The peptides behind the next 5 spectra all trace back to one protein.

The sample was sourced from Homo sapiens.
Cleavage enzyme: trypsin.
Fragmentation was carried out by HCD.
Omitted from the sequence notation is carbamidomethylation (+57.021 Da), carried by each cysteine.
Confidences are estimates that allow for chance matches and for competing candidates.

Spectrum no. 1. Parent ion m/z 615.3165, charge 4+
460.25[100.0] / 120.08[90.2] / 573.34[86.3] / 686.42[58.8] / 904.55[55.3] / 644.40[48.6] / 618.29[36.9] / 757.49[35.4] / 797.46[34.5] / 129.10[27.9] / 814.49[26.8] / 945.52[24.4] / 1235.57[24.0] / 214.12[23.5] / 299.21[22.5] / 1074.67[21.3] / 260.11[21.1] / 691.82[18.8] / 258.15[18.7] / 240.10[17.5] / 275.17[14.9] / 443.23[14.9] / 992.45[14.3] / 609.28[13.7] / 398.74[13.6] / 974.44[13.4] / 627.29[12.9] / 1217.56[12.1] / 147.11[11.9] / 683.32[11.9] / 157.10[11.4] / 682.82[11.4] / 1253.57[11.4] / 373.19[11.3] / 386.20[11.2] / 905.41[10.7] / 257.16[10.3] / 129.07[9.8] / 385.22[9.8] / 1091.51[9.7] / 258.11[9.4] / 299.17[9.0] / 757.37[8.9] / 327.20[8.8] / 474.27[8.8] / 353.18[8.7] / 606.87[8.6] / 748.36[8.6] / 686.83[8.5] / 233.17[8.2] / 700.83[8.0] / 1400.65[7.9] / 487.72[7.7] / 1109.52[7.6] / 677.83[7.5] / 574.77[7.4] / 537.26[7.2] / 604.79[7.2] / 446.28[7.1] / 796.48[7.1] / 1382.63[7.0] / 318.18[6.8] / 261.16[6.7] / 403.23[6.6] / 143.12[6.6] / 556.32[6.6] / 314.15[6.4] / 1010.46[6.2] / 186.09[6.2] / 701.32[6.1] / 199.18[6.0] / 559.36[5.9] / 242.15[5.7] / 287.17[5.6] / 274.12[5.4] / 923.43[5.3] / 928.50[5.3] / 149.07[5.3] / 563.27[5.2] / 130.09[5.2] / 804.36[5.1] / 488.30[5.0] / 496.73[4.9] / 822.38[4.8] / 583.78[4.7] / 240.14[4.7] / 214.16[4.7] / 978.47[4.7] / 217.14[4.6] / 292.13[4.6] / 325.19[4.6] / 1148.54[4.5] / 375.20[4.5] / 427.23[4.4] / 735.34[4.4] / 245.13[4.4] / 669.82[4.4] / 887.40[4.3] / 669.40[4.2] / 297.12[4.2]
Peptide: EQLQDHATSVGSFLMQLLGQQK - 99%
Matched peaks:
  120.08 F immonium
  129.10 y1-H2O
  130.09 y1-NH3
  147.11 y1
  186.09 internal GQ
  214.16 internal QL-CO
  217.14 internal LM-CO
  233.17 internal FL-CO
  240.10 b2-H2O
  242.15 internal QL
  245.13 internal LM
  257.16 y2-H2O
  258.11 b2
  258.15 y2-NH3
  260.11 internal MQ
  261.16 internal FL
  274.12 internal GSF-H2O
  275.17 y2
  287.17 y5²⁺
  292.13 internal GSF
  299.17 internal LGQ
  314.15 internal GQQ
  353.18 b3-H2O
  373.19 internal LMQ
  385.22 y3-H2O
  386.20 y3-NH3
  403.23 y3
  427.23 internal LGQQ
  443.23 y4-NH3
  460.25 y4
  496.73 b9-H2O²⁺
  556.32 y5-NH3
  573.34 y5
  574.77 b11-H2O²⁺
  583.78 b11²⁺
  618.29 b12-H2O²⁺
  627.29 b12²⁺
  669.40 y6-NH3
  686.42 y6
  691.82 b13-H2O²⁺
  700.83 b13²⁺
  748.36 b14-H2O²⁺
  757.37 b14²⁺
  797.46 y7-NH3
  804.36 b7-H2O
  814.49 y7
  822.38 b7
  905.41 b8-H2O
  923.43 b8
  928.50 y8-NH3
  945.52 y8
  992.45 b9-H2O
  1010.46 b9
  1091.51 b10-H2O
  1109.52 b10
  1148.54 b11-H2O
  1235.57 b12-H2O
  1253.57 b12
  1382.63 b13-H2O
  1400.65 b13
Further peaks fit a co-eluting peptide: GVGLFIGVDLIK (2+), giving b2 157.10, b3 214.12, b4 327.20, b5 474.27, y6 644.40, y7 757.49, y8 904.55

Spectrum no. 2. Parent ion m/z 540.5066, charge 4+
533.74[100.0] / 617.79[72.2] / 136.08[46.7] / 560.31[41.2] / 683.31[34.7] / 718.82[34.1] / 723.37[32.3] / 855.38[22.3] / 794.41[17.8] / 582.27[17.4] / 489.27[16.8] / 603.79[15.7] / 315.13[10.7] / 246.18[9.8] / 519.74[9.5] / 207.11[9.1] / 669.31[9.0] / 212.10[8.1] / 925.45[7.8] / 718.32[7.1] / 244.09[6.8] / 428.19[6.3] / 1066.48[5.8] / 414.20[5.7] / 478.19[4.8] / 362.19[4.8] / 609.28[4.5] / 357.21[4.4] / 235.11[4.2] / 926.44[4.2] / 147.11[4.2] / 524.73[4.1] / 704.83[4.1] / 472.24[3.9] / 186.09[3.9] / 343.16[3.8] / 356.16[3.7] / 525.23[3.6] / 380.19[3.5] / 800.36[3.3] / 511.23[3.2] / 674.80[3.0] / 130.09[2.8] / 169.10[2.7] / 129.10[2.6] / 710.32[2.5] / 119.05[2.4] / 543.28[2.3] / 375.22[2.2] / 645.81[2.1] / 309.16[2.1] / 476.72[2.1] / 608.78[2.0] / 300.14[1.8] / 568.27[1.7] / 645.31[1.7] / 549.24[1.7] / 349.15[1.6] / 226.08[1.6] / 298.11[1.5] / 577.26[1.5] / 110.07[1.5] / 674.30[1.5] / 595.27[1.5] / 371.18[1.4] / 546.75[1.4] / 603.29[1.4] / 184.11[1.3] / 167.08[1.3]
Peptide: GPYREDHPNPAMAYANEVK - 99%
Matched peaks:
  110.07 H immonium
  129.10 y1-H2O
  130.09 y1-NH3
  136.08 Y immonium
  147.11 y1
  169.10 internal PA
  184.11 internal PN-CO
  186.09 internal AN
  207.11 internal AY-CO
  212.10 internal PN
  226.08 internal NE-H2O
  235.11 internal AY
  244.09 internal NE
  246.18 y2
  300.14 b3-H2O
  309.16 internal PNP
  315.13 internal ANE
  343.16 internal NEV
  349.15 internal YAN
  356.16 b9³⁺
  357.21 y3-H2O
  362.19 y6²⁺
  371.18 internal PAMA
  375.22 y3
  380.19 internal PNPA
  414.20 internal ANEV
  428.19 b7²⁺
  472.24 y4-NH3
  476.72 b8²⁺
  478.19 internal YANE
  489.27 y4
  511.23 internal PNPAM
  524.73 b9-H2O²⁺
  525.23 b9-NH3²⁺
  533.74 b9²⁺
  543.28 y5-NH3
  560.31 y5
  582.27 b10²⁺
  603.29 b5
  608.78 b11-H2O²⁺
  609.28 b11-NH3²⁺
  617.79 b11²⁺
  674.30 b12-H2O²⁺
  683.31 b12²⁺
  710.32 b13-NH3²⁺
  718.32 b6
  718.82 b13²⁺
  723.37 y6
  794.41 y7
  800.36 b14²⁺
  855.38 b7
  925.45 y8
  1066.48 b9

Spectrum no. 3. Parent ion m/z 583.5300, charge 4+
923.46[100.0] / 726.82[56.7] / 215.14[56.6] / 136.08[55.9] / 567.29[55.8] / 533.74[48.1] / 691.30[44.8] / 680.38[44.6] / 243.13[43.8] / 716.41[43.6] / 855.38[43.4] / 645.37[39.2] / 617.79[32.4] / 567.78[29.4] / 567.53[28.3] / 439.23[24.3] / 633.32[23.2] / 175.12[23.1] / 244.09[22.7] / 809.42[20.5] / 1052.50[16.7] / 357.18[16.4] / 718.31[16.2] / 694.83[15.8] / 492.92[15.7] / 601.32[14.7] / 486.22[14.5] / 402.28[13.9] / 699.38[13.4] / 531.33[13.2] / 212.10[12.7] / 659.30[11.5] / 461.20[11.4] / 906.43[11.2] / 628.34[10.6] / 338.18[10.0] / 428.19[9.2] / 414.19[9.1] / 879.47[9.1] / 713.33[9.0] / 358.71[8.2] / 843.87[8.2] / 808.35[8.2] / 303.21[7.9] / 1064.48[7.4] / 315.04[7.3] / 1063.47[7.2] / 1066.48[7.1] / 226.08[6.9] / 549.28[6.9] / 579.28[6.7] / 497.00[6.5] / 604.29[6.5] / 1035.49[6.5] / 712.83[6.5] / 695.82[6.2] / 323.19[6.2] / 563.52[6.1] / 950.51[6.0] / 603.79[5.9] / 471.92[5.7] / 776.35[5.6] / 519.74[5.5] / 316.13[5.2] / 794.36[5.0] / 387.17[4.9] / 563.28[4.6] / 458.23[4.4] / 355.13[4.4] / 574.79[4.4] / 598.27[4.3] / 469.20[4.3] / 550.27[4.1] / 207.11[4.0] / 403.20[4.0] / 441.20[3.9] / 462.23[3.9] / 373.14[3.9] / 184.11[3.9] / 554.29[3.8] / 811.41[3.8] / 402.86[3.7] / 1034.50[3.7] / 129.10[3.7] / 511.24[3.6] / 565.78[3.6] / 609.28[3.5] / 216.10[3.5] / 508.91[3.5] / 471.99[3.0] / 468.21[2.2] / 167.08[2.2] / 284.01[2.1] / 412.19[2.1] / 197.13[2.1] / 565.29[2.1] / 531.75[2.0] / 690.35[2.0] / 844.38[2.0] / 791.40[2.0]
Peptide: GPYREDHPNPAM[Oxidation]AYANEVKR - 99%
Matched peaks:
  136.08 Y immonium
  175.12 y1
  184.11 internal PN-CO
  212.10 internal PN
  216.10 internal NE-CO
  226.08 internal NE-H2O
  244.09 internal NE
  303.21 y2
  316.13 internal PAM[Oxidation]
  323.19 y5²⁺
  358.71 y6²⁺
  387.17 internal PAM[Oxidation]A
  402.28 y3
  412.19 b11³⁺
  428.19 b7²⁺
  461.20 b12³⁺
  468.21 b8-NH3²⁺
  492.92 y13³⁺
  531.33 y4
  533.74 b9²⁺
  549.28 y9²⁺
  567.53 parent-CH4SO⁴⁺
  567.78 parent-CH4SO⁴⁺ 13C
  579.28 parent-NH3⁴⁺
  598.27 internal PNPAM[Oxidation]A
  601.32 y11-CH4SO²⁺
  609.28 b11-NH3²⁺
  617.79 b11²⁺
  628.34 y5-NH3
  633.32 y11²⁺
  645.37 y5
  690.35 y12²⁺
  691.30 b12²⁺
  699.38 y6-NH3
  716.41 y6
  718.31 b6
  726.82 b13²⁺
  808.35 b14²⁺
  843.87 b15²⁺
  855.38 b7
  879.47 y7
  950.51 y8
  1066.48 b9

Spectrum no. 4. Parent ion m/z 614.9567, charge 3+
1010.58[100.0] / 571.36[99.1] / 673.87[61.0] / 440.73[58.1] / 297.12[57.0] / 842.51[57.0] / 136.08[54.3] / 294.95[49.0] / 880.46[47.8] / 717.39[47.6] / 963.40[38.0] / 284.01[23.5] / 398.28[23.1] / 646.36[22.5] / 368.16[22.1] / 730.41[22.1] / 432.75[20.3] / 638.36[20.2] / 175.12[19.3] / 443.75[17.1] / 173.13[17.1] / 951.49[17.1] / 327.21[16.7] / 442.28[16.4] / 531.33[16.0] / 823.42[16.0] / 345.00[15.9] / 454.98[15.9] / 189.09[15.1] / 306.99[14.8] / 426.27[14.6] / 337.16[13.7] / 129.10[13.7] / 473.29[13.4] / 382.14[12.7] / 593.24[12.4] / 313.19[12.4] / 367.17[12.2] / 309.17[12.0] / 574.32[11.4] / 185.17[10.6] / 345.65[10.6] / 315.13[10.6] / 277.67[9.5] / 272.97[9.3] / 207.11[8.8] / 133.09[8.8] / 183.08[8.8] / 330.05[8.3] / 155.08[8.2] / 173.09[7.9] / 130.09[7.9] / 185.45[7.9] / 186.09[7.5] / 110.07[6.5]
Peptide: EDHPNPAMAYAN[Deamidated]EVKR - 99%
Matched peaks:
  110.07 H immonium
  136.08 Y immonium
  175.12 y1
  297.12 b5²⁺
  345.65 b6²⁺
  382.14 b3
  440.73 y7²⁺
  531.33 y4
  593.24 b5
  646.36 y5
  717.39 y6
  880.46 y7
  951.49 y8
  963.40 b9

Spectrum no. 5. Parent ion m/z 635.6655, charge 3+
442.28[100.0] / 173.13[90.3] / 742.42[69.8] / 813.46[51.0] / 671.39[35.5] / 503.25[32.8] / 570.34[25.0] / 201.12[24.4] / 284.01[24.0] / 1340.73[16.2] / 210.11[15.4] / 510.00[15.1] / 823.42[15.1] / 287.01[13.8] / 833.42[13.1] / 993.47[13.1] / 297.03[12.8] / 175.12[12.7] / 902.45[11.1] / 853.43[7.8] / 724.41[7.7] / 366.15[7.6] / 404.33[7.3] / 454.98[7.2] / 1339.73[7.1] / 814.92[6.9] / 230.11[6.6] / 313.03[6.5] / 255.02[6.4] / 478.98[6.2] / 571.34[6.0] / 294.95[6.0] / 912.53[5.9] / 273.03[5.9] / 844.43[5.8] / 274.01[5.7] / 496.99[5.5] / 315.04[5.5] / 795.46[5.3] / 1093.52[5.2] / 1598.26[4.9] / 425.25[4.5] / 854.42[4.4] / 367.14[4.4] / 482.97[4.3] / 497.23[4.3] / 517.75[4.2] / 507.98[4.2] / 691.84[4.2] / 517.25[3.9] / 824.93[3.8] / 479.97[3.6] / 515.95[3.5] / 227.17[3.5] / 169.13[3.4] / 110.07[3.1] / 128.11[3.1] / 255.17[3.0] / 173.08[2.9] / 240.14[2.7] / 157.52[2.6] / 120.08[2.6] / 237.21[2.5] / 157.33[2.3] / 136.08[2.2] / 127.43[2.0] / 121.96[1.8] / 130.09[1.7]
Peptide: SIGNGHPVACVAATQPVAR - 99%
Matched peaks:
  110.07 H immonium
  173.13 a2
  175.12 y1
  201.12 b2
  230.11 internal TQ
  240.14 b3-H2O
  366.15 internal GNGH
  425.25 y4-NH3
  442.28 y4
  497.23 b10²⁺
  570.34 y5
  671.39 y6
  724.41 y7-H2O
  742.42 y7
  795.46 y8-H2O
  813.46 y8
  833.42 b9
  844.43 y17-NH3²⁺
  912.53 y9
  993.47 b10
  1339.73 y13

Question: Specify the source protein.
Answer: 5-phosphohydroxy-L-lysine phospho-lyase (PHYKPL, Q8IUZ5).

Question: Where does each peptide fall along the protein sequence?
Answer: GPYREDHPNPAMAYANEVK (176-194), GPYREDHPNPAMAYANEVKR (176-195), EDHPNPAMAYANEVKR (180-195), SIGNGHPVACVAATQPVAR (279-297), EQLQDHATSVGSFLMQLLGQQK (330-351).

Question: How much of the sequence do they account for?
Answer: 61 of 450 residues covered (14%).